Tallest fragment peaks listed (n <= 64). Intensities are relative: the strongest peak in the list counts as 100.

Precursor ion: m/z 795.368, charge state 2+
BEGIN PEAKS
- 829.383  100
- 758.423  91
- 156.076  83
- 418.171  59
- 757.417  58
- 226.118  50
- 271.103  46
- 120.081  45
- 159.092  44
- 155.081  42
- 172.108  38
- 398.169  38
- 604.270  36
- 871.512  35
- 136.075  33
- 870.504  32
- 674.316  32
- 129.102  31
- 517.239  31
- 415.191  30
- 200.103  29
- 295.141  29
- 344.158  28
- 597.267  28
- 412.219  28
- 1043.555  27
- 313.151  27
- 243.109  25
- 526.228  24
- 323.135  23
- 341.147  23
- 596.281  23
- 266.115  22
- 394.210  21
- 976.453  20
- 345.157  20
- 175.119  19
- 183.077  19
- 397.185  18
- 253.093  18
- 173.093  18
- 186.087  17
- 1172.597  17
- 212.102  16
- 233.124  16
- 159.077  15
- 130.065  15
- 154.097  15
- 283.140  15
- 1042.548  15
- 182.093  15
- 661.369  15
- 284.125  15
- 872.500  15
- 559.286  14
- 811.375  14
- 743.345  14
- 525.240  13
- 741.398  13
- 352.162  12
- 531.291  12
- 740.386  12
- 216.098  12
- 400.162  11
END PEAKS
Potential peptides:
* QATGGQAFPQSVFDH: near certain, 99%
Modifications: none
Cleavages seen: 9 of 14
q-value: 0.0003
Order not shown by the fragments: Q1-A2, T3-G5, Q6-A7, P9-Q10
Interpreted peaks:
BEGIN PEAKS
- 829.383  100 (y7)
- 758.423  91 (unassigned)
- 156.076  83 (y1)
- 418.171  59 (y3)
- 757.417  58 (unassigned)
- 226.118  50 (int(PQ))
- 271.103  46 (y2)
- 120.081  45 (F immonium)
- 159.092  44 (unassigned)
- 155.081  42 (int(AT-H2O))
- 172.108  38 (a2)
- 398.169  38 (b5-NH3)
- 604.270  36 (y5)
- 871.512  35 (unassigned)
- 136.075  33 (unassigned)
- 870.504  32 (unassigned)
- 674.316  32 (int(PQSVFD))
- 129.102  31 (unassigned)
- 517.239  31 (y4)
- 415.191  30 (b5)
- 200.103  29 (b2)
- 295.141  29 (int(PQS-H2O))
- 344.158  28 (int(TGGQ))
- 597.267  28 (b7-NH3)
- 412.219  28 (int(PQSV))
- 1043.555  27 (unassigned)
- 313.151  27 (int(PQS))
- 243.109  25 (int(GGQ))
- 526.228  24 (b6-NH3)
- 323.135  23 (unassigned)
- 341.147  23 (b4-NH3)
- 596.281  23 (b7-H2O)
- 266.115  22 (unassigned)
- 394.210  21 (unassigned)
- 976.453  20 (y8)
- 345.157  20 (unassigned)
- 175.119  19 (unassigned)
- 183.077  19 (b2-NH3)
- 397.185  18 (b5-H2O)
- 253.093  18 (y2-H2O)
- 173.093  18 (int(AT))
- 186.087  17 (int(GQ))
- 1172.597  17 (unassigned)
- 212.102  16 (unassigned)
- 233.124  16 (unassigned)
- 159.077  15 (int(TG))
- 130.065  15 (unassigned)
- 154.097  15 (unassigned)
- 283.140  15 (b3-H2O)
- 1042.548  15 (unassigned)
- 182.093  15 (b2-H2O)
- 661.369  15 (unassigned)
- 284.125  15 (b3-NH3)
- 872.500  15 (unassigned)
- 559.286  14 (int(PQSVF))
- 811.375  14 (y7-H2O)
- 743.345  14 (b8-H2O)
- 525.240  13 (b6-H2O)
- 741.398  13 (unassigned)
- 352.162  12 (unassigned)
- 531.291  12 (unassigned)
- 740.386  12 (unassigned)
- 216.098  12 (int(QS))
- 400.162  11 (y3-H2O)
END PEAKS

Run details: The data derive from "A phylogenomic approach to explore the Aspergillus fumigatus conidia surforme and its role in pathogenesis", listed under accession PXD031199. Trypsin shaving of 1e9 conidia for 5 min at 37 C, filtered, acidified, dried; nanoLC (C18, 90 min gradient) on Q Exactive HF, Top15 DDA, positive mode. Recorded for this sample: material: conidial surface peptides (trypsin shaving); medium: potato dextrose agar. For digestion, trypsin was used. Instrument of acquisition: Q Exactive HF.